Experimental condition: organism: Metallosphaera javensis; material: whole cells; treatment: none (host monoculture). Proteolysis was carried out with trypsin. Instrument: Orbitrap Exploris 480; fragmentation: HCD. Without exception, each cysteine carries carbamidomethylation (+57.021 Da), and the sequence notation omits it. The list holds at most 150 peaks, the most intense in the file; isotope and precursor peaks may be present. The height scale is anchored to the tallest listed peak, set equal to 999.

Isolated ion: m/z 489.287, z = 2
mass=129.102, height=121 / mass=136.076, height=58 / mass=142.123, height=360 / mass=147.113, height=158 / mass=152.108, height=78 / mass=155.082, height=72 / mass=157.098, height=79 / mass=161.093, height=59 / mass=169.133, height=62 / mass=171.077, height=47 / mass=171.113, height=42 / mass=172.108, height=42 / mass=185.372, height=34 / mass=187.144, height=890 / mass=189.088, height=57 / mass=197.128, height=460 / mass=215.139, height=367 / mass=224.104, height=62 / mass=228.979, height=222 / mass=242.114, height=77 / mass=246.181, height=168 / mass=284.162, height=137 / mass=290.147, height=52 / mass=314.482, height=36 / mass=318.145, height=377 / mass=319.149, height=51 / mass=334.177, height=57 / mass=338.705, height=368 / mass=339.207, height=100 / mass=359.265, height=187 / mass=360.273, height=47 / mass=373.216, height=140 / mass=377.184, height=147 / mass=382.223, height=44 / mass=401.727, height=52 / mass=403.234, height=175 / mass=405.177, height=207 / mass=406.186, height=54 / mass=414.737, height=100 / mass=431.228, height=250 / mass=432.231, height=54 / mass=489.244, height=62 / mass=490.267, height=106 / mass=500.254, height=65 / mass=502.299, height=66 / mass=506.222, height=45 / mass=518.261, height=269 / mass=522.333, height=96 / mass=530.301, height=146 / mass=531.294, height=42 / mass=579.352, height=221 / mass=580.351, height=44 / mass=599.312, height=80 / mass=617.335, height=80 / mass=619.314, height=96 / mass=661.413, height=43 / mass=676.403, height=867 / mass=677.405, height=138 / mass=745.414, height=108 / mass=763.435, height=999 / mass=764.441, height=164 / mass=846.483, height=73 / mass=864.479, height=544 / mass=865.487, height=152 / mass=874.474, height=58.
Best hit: ITSPGYIVK (confidence 99%)
PTMs: none | Intensity explained: 75% | Bond coverage: 8 of 8 | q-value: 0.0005 | Measured neutral mass: 976.559 Da
Fragment assignments:
y7: 763.435
a2: 187.144
y6: 676.403
y8: 864.479
b2-H2O: 197.128
PGY internal: 318.145
y6²⁺: 338.705
b2: 215.139
PGYI internal: 431.228
y5: 579.352
SPGY internal: 405.177
y3: 359.265
y2: 246.181
y7+i: 764.441
y1: 147.113
y8+i: 865.487
PGYIV internal: 530.301
y7-H2O²⁺: 373.216
y6+i: 677.405
b3-H2O: 284.162
y1-H2O: 129.102
y6²⁺+i: 339.207
y4: 522.333
b6: 619.314
SPG internal: 242.114
PG internal: 155.082
SPG-H2O internal: 224.104
TS-CO internal: 161.093
Imm-Y: 136.076
GYI internal: 334.177
TS internal: 189.088
PGYI internal+i: 432.231
PGY internal+i: 319.149
TS-H2O internal: 171.077
y7²⁺: 382.223
y5+i: 580.351